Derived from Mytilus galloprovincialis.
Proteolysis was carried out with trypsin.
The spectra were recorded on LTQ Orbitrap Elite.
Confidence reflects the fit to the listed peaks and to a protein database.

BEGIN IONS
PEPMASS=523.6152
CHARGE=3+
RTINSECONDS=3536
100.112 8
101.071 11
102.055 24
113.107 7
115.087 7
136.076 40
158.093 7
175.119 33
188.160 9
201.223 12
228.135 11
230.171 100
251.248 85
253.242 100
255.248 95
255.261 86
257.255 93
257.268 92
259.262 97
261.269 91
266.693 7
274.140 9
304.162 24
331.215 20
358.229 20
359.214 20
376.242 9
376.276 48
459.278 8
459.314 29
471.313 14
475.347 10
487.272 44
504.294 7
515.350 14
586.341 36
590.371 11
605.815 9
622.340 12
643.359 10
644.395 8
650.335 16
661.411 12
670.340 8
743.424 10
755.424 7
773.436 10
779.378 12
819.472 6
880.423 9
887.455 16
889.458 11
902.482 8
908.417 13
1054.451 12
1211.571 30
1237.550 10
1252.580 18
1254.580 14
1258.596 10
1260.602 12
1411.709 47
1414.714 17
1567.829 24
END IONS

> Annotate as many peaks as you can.
376.28 y1 +K[+229.1629]
266.69 y2^2 +R
661.41 y3 +E
331.22 y3^2
605.82 y7^2
359.21 b1 +[+229.1629]-E
487.27 b2 +Q
650.34 b3 +Y
779.38 b4 +E
908.42 b5 +E
515.35 y2-NH3
644.40 y3-NH3
773.44 y4-NH3
902.48 y5-NH3
459.28 a2
622.34 a3
880.42 a5
101.07 Imm-Q
102.06 Imm-E
136.08 Imm-Y
230.17 tag ion

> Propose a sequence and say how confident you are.
[+229.1629]-EQYEEERK[+229.1629], firm, 99%